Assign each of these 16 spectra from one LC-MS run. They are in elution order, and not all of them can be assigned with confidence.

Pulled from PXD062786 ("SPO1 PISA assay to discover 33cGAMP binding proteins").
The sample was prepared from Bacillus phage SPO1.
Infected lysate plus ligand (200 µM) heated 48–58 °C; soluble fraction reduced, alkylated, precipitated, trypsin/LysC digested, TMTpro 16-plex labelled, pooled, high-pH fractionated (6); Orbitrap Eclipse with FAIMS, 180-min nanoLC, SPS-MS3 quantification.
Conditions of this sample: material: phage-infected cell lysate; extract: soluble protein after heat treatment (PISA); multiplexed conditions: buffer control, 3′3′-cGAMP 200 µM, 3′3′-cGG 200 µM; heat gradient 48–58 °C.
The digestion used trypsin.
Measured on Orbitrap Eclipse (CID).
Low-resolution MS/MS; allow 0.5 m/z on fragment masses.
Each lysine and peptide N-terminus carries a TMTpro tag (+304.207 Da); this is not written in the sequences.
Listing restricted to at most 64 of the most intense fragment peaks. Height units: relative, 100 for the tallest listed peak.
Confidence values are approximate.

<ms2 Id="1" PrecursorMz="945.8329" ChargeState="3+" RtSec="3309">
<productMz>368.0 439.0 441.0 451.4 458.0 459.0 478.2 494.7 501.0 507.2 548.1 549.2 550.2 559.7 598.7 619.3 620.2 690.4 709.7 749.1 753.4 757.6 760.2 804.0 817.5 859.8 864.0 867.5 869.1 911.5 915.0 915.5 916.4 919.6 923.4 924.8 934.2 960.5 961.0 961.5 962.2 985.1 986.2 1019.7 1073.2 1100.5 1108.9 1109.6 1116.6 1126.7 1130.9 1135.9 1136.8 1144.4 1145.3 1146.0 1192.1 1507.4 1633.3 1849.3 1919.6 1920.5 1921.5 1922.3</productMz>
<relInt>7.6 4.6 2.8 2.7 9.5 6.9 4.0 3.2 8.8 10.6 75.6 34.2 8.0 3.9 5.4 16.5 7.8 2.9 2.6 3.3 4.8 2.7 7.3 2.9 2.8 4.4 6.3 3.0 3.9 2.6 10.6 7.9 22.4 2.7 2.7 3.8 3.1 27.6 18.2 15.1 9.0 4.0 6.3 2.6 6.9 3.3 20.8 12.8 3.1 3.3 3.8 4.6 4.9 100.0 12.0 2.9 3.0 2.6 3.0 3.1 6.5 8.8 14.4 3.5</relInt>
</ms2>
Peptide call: GQATAANTATENAQTNAPQAAPK with an M+1 precursor
Confidence: confident
Backbone bonds with an ion: 8 of 22; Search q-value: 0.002
Peak labels: 548.1 is y(2), 619.3 is y(3), 690.4 is y(4), 915.5 is y(6), 458.0 is y(6)²⁺, 1100.5 is y(8), 753.4 is b(13)²⁺, 817.5 is b(14)²⁺, 924.8 is b(16)²⁺, 960.5 is b(17)²⁺, 1108.9 is b(20)²⁺, 1144.4 is b(21)²⁺, 864.0 is y(14)-H2O²⁺, 916.4 is b(16)-H2O²⁺ or b(16)-NH3²⁺, 549.2 is y(2) iso1, 620.2 is y(3) iso1

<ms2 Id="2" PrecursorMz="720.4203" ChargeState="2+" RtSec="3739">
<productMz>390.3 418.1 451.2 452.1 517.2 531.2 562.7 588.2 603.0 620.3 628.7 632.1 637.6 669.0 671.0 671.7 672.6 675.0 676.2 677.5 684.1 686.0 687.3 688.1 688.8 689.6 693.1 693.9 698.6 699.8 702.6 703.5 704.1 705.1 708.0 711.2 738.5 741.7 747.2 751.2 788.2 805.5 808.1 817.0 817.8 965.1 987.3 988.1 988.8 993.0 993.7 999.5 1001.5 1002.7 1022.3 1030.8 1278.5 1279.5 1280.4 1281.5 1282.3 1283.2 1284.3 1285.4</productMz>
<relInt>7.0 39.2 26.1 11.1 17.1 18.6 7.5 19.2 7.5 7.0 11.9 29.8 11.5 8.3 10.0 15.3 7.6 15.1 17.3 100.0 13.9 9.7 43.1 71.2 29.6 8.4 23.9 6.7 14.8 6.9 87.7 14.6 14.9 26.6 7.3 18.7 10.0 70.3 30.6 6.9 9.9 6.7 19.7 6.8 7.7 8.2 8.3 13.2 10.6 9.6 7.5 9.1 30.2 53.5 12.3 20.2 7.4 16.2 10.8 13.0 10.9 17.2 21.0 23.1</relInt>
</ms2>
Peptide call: LVDDQNK
Confidence: tentative
Peak labels: 451.2 is y(1), 693.1 is y(3), 808.1 is y(4), 1022.3 is y(6), 418.1 is b(1), 517.2 is b(2), 632.1 is b(3), 747.2 is b(4), 676.2 is y(3)-NH3, 390.3 is a(1), 711.2 is p-H2O²⁺, 452.1 is y(1) iso1

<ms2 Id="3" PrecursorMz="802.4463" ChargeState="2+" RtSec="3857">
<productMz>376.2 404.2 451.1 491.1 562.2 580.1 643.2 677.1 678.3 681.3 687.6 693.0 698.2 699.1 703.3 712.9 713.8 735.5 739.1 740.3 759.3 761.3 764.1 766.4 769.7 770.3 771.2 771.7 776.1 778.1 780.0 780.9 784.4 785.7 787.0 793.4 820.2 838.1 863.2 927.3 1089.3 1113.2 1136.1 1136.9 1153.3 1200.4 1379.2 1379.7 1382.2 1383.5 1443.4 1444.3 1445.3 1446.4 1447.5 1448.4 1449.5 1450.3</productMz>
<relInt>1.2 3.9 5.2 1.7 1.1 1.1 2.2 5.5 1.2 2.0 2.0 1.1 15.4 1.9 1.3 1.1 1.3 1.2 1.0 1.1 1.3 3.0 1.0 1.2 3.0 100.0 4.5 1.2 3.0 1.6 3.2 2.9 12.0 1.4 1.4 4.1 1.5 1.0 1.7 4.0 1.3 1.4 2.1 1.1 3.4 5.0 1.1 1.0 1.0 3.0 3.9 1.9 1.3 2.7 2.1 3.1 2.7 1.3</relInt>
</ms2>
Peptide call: VSADVM[+15.9949]TEK
Confidence: fairly confident
Backbone bonds with an ion: 4 of 8; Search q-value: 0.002
Peak labels: 451.1 is y(1), 927.3 is y(5), 1200.4 is y(8), 404.2 is b(1), 677.1 is b(4), 776.1 is b(5), 1153.3 is b(8), 793.4 is p-H2O²⁺

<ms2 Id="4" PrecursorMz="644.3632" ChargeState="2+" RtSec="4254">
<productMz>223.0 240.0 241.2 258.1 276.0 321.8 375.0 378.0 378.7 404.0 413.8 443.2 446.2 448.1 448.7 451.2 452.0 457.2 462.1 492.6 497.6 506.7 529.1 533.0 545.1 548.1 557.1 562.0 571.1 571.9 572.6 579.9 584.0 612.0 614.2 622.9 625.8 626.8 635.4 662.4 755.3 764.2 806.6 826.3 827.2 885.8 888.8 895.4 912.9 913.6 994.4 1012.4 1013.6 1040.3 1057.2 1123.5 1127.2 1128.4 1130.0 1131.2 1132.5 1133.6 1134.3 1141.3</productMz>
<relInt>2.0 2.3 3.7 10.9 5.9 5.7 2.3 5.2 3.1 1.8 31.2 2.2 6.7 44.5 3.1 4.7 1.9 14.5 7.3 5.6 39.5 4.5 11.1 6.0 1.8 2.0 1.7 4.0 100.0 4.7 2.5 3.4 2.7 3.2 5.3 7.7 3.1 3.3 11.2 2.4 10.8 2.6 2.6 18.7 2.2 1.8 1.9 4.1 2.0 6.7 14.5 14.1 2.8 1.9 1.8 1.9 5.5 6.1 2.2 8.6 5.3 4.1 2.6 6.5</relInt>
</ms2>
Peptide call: SHILASVEQ
Confidence: confident
Backbone bonds with an ion: 6 of 8; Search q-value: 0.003
Peak labels: 276.0 is y(2), 375.0 is y(3), 462.1 is y(4), 533.0 is y(5), 529.1 is b(2), 755.3 is b(4), 826.3 is b(5), 413.8 is b(5)²⁺, 913.6 is b(6), 457.2 is b(6)²⁺, 1012.4 is b(7), 571.1 is b(8)²⁺, 895.4 is b(6)-H2O, 994.4 is b(7)-H2O, 497.6 is b(7)-H2O²⁺, 1123.5 is b(8)-H2O, 614.2 is a(3), 635.4 is p-H2O²⁺, 827.2 is b(5) iso1

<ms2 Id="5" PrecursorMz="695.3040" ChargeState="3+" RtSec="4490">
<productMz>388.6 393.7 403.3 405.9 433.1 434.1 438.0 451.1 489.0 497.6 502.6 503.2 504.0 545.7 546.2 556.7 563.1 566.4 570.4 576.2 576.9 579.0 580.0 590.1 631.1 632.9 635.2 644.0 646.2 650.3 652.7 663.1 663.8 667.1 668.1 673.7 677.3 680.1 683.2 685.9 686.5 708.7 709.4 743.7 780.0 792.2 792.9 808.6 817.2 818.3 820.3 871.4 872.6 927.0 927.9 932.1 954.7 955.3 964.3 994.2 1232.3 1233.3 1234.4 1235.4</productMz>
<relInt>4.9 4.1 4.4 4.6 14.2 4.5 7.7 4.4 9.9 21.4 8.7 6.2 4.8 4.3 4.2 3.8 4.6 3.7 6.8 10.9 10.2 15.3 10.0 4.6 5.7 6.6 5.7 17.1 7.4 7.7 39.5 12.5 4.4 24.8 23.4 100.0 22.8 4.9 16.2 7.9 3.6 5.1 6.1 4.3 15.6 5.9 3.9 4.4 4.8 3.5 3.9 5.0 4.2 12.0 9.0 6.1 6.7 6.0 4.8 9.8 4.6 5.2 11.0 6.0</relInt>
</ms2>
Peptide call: SGNDNWYM[+31.9898]LSM[+15.9949]EER
Confidence: doubtful
Alternative assignments: SGNDNW[+31.9898]YMLSM[+15.9949]EER - doubtful
Same sequence; the site is what is uncertain.
Peak labels (top candidate): 433.1 is y(3), 667.1 is y(5), 780.0 is y(6), 792.2 is b(5), 652.7 is b(8)²⁺, 955.3 is b(13)²⁺, 546.2 is b(3)-NH3, 434.1 is y(3) iso1

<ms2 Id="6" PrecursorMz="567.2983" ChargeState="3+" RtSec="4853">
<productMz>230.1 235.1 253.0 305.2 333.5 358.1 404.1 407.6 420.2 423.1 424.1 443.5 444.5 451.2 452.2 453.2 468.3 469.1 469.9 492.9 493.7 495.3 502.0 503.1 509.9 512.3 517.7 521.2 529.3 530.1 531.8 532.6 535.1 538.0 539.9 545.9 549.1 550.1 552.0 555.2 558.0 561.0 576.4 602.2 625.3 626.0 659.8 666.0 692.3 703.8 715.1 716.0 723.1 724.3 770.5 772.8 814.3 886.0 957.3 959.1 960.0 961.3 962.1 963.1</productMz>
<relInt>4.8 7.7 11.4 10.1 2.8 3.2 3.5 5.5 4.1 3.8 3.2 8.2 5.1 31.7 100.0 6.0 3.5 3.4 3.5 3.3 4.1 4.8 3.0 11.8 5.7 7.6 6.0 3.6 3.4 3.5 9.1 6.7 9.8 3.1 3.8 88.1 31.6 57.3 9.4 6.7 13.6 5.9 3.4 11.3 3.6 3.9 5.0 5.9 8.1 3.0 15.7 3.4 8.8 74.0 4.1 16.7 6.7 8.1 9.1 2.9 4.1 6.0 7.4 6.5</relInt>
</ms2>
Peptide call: SPILVYGHM[+15.9949]EPH
Confidence: confident
Backbone bonds with an ion: 7 of 11; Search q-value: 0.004
Peak labels: 253.0 is y(2), 666.0 is y(5), 723.1 is y(6), 886.0 is y(7), 443.5 is y(7)²⁺, 550.1 is y(9)²⁺, 602.2 is b(3), 814.3 is b(5), 659.8 is b(9)²⁺, 724.3 is b(10)²⁺, 772.8 is b(11)²⁺, 715.1 is b(4) or b(10)-H2O²⁺

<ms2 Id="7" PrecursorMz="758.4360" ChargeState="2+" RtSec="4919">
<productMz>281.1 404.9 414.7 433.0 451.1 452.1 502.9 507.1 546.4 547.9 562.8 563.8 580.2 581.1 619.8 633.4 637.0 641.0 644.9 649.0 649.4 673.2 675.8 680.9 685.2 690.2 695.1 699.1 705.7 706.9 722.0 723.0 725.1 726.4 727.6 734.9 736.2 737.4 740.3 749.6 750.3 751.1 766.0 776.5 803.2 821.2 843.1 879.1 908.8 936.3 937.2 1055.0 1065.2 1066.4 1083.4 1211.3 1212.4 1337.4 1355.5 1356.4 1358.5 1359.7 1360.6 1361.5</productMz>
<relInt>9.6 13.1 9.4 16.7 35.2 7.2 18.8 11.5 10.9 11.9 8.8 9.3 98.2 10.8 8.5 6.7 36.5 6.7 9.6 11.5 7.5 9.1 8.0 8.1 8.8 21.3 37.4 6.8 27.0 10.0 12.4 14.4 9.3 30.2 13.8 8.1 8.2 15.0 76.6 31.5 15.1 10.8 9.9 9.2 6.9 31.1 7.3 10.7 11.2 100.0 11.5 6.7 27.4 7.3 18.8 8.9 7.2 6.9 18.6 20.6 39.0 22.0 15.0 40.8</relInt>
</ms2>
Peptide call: QGFIAN[+0.9840]EK
Confidence: confident
Backbone bonds with an ion: 6 of 7; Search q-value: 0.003
Peak labels: 451.1 is y(1), 580.2 is y(2), 695.1 is y(3), 766.0 is y(4), 879.1 is y(5), 1083.4 is y(7), 433.0 is b(1), 637.0 is b(3), 821.2 is b(5), 936.3 is b(6), 1065.2 is b(7), 803.2 is b(5)-H2O, 404.9 is a(1), 749.6 is p-H2O²⁺, 452.1 is y(1) iso1, 581.1 is y(2) iso1, 937.2 is b(6) iso1

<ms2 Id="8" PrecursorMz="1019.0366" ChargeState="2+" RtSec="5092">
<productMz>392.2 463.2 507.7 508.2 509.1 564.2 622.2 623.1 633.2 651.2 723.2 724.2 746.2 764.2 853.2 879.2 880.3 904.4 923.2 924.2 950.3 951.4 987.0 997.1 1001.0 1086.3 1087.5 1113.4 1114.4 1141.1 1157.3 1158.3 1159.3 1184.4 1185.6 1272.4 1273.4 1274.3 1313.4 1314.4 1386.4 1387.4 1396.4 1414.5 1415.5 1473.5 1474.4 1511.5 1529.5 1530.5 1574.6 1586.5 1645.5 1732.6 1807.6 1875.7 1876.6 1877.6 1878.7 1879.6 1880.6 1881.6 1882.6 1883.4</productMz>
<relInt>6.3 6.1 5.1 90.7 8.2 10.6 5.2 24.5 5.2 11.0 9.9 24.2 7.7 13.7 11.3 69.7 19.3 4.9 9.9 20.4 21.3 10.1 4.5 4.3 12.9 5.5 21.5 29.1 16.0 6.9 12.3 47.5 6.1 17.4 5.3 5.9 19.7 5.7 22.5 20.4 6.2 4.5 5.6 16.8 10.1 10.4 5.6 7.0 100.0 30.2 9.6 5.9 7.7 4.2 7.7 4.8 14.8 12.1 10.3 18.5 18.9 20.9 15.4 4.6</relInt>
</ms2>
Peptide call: SATSIDAYAETN[+0.9840]GK
Confidence: confident
Backbone bonds with an ion: 13 of 13; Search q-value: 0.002
Peak labels: 508.2 is y(2), 623.1 is y(3), 724.2 is y(4), 853.2 is y(5), 924.2 is y(6), 1087.5 is y(7), 1158.3 is y(8), 1273.4 is y(9), 1473.5 is y(11), 1574.6 is y(12), 1645.5 is y(13), 392.2 is b(1), 463.2 is b(2), 564.2 is b(3), 651.2 is b(4), 764.2 is b(5), 879.2 is b(6), 950.3 is b(7), 1113.4 is b(8), 1184.4 is b(9), 1313.4 is b(10), 1414.5 is b(11), 1529.5 is b(12), 1586.5 is b(13), 633.2 is b(4)-H2O, 746.2 is b(5)-H2O, 1396.4 is b(11)-H2O, 1511.5 is b(12)-H2O, 509.1 is y(2) iso1, 880.3 is b(6) iso1, 951.4 is b(7) iso1, 1114.4 is b(8) iso1, 1159.3 is y(8) iso1, 1185.6 is b(9) iso1, 1274.3 is y(9) iso1, 1314.4 is b(10) iso1, 1415.5 is b(11) iso1, 1474.4 is y(11) iso1, 1530.5 is b(12) iso1

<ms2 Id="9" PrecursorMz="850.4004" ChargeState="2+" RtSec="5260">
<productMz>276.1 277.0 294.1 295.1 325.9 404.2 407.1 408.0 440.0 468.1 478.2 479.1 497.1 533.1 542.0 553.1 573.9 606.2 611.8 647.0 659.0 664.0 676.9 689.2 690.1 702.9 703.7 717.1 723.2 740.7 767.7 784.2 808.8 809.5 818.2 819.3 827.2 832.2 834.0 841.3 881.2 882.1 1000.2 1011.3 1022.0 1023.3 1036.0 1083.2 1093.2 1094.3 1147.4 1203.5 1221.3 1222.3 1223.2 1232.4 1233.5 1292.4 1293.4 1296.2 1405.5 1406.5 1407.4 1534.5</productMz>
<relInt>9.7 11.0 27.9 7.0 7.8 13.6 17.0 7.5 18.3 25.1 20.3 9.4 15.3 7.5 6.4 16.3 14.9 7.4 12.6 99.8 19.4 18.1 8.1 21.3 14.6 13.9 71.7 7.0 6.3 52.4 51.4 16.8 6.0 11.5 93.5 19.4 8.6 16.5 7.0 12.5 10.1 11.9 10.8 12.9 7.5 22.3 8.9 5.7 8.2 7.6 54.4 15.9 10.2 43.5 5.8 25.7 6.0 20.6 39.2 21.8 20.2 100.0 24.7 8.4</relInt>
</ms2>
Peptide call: YPVYM[+15.9949]ASAGGYSN
Confidence: tentative
Peak labels: 440.0 is y(4), 497.1 is y(5), 1232.4 is y(12), 468.1 is b(1), 827.2 is b(4), 1203.5 is b(8), 809.5 is b(4)-H2O, 841.3 is p-H2O²⁺, 1233.5 is y(12) iso1

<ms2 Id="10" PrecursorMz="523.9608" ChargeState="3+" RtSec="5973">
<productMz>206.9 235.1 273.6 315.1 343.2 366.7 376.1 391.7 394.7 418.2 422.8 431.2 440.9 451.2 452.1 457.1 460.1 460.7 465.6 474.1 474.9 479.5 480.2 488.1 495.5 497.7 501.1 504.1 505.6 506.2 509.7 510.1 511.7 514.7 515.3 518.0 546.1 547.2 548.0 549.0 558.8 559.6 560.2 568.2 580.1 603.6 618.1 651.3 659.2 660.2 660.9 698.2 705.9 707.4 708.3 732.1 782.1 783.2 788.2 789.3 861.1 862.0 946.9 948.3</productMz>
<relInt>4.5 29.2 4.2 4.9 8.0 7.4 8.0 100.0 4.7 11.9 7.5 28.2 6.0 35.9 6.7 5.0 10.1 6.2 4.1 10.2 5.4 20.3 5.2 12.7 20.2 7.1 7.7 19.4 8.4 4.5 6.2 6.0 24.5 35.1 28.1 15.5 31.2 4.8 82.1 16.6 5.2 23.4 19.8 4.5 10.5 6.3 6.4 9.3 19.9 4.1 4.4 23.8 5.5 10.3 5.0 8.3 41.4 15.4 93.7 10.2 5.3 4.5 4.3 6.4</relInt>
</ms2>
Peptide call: IQLEPHPFER
Confidence: confident
Backbone bonds with an ion: 7 of 9; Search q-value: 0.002
Peak labels: 548.0 is y(4), 343.2 is y(5)²⁺, 782.1 is y(6), 391.7 is y(6)²⁺, 546.1 is b(2), 659.2 is b(3), 788.2 is b(4), 511.7 is b(6)²⁺, 560.2 is b(7)²⁺, 698.2 is b(9)²⁺, 547.2 is b(2) iso1, 549.0 is y(4) iso1, 660.2 is b(3) iso1, 783.2 is y(6) iso1, 789.3 is b(4) iso1

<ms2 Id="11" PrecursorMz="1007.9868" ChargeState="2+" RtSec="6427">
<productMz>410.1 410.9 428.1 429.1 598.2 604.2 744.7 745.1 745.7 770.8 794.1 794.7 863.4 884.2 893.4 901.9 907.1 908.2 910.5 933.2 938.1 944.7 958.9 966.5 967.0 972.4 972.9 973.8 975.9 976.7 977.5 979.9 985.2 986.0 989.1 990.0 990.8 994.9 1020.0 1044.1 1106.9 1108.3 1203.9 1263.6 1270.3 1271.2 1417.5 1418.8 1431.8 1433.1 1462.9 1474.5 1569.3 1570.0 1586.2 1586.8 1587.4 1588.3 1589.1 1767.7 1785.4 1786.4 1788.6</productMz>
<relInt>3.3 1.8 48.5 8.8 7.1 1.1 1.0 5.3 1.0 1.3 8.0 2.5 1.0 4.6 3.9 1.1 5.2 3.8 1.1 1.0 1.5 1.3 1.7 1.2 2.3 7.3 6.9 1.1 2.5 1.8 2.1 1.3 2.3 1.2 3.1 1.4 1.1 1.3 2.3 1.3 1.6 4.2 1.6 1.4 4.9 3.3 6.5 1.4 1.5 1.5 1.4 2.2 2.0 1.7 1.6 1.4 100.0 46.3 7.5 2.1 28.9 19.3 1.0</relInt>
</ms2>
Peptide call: GGTDGSQLSYM[+15.9949]GLPTPN
Confidence: fairly confident
Backbone bonds with an ion: 5 of 16; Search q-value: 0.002
Peak labels: 428.1 is y(4), 598.2 is y(6), 745.1 is y(7), 1108.3 is y(10), 1417.5 is b(11), 1474.5 is b(12), 410.1 is y(4)-H2O, 1767.7 is b(15)-H2O, 429.1 is y(4) iso1

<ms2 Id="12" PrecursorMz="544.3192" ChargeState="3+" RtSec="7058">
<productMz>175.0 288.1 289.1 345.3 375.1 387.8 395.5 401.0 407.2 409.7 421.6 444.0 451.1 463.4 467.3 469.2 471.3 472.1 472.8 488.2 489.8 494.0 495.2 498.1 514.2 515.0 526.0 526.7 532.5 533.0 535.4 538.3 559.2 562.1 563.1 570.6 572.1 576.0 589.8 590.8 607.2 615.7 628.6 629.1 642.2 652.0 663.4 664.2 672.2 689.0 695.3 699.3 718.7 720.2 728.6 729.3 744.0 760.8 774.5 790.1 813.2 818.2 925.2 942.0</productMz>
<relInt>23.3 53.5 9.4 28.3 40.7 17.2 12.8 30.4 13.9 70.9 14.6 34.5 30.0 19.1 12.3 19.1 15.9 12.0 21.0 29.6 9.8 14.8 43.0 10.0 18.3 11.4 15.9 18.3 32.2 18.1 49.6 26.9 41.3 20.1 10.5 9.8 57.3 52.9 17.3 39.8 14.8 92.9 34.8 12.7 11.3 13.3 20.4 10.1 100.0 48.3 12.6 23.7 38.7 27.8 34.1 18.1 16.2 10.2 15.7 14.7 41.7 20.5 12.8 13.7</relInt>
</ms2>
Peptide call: EAAIENGQLILR
Confidence: confident
Backbone bonds with an ion: 9 of 11; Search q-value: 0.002
Peak labels: 175.0 is y(1), 288.1 is y(2), 401.0 is y(3), 514.2 is y(4), 642.2 is y(5), 699.3 is y(6), 813.2 is y(7), 407.2 is y(7)²⁺, 576.0 is b(3), 689.0 is b(4), 818.2 is b(5), 495.2 is b(7)²⁺, 559.2 is b(8)²⁺, 615.7 is b(9)²⁺, 672.2 is b(10)²⁺, 728.6 is b(11)²⁺, 538.3 is p-H2O³⁺

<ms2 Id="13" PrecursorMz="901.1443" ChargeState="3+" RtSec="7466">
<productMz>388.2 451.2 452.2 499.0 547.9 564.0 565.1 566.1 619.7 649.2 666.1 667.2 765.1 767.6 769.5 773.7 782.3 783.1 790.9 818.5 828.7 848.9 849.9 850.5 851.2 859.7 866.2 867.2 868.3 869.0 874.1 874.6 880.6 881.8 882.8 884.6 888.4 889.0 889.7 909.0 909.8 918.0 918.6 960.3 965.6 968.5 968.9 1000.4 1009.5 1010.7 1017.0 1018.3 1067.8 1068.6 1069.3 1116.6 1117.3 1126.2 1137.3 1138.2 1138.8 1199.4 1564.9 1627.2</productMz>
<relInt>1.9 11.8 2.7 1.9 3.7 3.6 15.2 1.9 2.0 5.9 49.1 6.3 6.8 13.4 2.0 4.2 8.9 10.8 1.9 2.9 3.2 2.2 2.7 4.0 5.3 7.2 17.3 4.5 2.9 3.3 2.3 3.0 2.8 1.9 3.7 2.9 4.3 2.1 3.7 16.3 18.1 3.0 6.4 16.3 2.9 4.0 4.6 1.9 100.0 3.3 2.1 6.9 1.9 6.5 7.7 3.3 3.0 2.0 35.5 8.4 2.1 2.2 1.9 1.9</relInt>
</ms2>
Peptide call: VLDEM[+31.9898]NVPDNATTVTVTNK
Confidence: fairly confident
Backbone bonds with an ion: 9 of 18; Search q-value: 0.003
Peak labels: 451.2 is y(1), 565.1 is y(2), 666.1 is y(3), 765.1 is y(4), 866.2 is y(5), 619.7 is y(9)²⁺, 783.1 is y(12)²⁺, 1137.3 is b(7), 767.6 is b(11)²⁺, 869.0 is b(13)²⁺, 968.9 is b(15)²⁺, 1018.3 is b(16)²⁺, 649.2 is y(3)-NH3, 773.7 is y(12)-H2O²⁺, 859.7 is b(13)-H2O²⁺, 909.0 is b(14)-H2O²⁺, 1009.5 is b(16)-H2O²⁺, 960.3 is b(15)-H2O²⁺ or b(15)-NH3²⁺, 452.2 is y(1) iso1, 566.1 is y(2) iso1, 667.2 is y(3) iso1, 867.2 is y(5) iso1, 1138.2 is b(7) iso1

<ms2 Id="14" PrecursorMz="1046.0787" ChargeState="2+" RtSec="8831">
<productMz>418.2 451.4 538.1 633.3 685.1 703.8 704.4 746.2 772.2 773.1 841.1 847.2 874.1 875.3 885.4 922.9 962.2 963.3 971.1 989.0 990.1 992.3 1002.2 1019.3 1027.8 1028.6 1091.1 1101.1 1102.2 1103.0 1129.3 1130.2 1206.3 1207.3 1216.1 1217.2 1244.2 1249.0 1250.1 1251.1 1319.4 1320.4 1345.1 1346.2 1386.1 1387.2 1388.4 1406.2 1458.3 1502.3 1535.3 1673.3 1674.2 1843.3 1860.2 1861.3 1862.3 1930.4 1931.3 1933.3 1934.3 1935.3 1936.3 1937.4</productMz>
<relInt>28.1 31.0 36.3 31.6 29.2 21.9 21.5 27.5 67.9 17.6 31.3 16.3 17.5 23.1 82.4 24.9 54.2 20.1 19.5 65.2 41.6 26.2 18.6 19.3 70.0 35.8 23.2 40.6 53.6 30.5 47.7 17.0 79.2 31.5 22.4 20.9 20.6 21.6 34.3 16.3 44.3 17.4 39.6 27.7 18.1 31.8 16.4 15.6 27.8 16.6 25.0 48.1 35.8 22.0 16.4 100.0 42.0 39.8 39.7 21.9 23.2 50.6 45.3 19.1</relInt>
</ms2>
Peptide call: ISQITDEDISFSK
Confidence: confident
Backbone bonds with an ion: 10 of 12; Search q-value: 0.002
Peak labels: 538.1 is y(2), 685.1 is y(3), 772.2 is y(4), 885.4 is y(5), 1129.3 is y(7), 1244.2 is y(8), 1458.3 is y(10), 418.2 is b(1), 633.3 is b(3), 746.2 is b(4), 847.2 is b(5), 962.2 is b(6), 1091.1 is b(7), 1206.3 is b(8), 1319.4 is b(9), 1406.2 is b(10), 773.1 is y(4) iso1, 963.3 is b(6) iso1, 1130.2 is y(7) iso1, 1207.3 is b(8) iso1, 1320.4 is b(9) iso1

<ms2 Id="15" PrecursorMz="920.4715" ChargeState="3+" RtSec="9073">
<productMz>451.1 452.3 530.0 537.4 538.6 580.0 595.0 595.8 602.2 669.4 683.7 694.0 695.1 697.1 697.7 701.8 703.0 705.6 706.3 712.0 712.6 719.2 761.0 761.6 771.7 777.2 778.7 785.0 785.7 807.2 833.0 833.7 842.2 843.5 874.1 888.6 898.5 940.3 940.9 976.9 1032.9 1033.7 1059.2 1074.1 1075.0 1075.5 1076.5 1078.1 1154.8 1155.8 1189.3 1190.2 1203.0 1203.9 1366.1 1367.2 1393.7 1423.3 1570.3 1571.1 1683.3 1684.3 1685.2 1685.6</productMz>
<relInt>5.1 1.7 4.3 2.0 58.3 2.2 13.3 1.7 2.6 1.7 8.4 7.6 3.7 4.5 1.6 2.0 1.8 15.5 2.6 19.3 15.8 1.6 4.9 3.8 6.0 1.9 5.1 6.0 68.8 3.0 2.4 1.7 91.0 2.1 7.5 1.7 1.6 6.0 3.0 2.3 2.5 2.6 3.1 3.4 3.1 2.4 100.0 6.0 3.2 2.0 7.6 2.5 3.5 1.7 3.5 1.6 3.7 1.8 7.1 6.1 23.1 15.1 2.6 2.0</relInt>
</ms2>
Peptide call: PSVNADGEEYGFLPGDINEK
Confidence: confident
Backbone bonds with an ion: 10 of 19; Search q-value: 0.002
Peak labels: 451.1 is y(1), 580.0 is y(2), 694.0 is y(3), 807.2 is y(4), 1076.5 is y(7), 538.6 is y(7)²⁺, 1189.3 is y(8), 595.0 is y(8)²⁺, 1393.7 is y(10), 697.1 is y(10)²⁺, 778.7 is y(11)²⁺, 1685.6 is y(12), 843.5 is y(12)²⁺, 1074.1 is b(8), 683.7 is b(10)²⁺, 712.0 is b(11)²⁺, 785.7 is b(12)²⁺, 842.2 is b(13)²⁺, 976.9 is b(16)²⁺, 1154.8 is b(19)²⁺, 695.1 is y(3) iso1, 1190.2 is y(8) iso1

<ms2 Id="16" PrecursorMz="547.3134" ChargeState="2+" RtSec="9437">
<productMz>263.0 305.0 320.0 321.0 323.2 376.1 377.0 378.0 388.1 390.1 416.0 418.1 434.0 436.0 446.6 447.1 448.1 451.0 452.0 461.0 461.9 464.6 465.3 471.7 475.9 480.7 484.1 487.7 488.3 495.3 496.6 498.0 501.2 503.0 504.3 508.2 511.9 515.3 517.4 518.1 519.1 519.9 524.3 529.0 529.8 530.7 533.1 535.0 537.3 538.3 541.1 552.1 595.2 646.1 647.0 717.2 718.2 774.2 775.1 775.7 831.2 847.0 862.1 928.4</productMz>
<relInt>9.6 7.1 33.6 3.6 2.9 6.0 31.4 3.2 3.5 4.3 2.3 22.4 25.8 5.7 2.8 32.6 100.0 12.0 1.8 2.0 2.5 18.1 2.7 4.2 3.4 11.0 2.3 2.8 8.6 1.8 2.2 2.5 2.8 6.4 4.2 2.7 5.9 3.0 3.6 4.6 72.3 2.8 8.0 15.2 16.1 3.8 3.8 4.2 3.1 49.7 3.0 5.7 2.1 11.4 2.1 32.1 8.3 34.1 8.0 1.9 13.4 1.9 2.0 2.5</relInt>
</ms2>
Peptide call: LDIAGPGF
Confidence: fairly confident
Backbone bonds with an ion: 5 of 7; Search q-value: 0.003
Peak labels: 320.0 is y(3), 377.0 is y(4), 448.1 is y(5), 418.1 is b(1), 717.2 is b(4), 774.2 is b(5), 928.4 is b(7), 515.3 is b(2)-H2O, 390.1 is a(1), 538.3 is p-H2O²⁺, 378.0 is y(4) iso1, 718.2 is b(4) iso1, 775.1 is b(5) iso1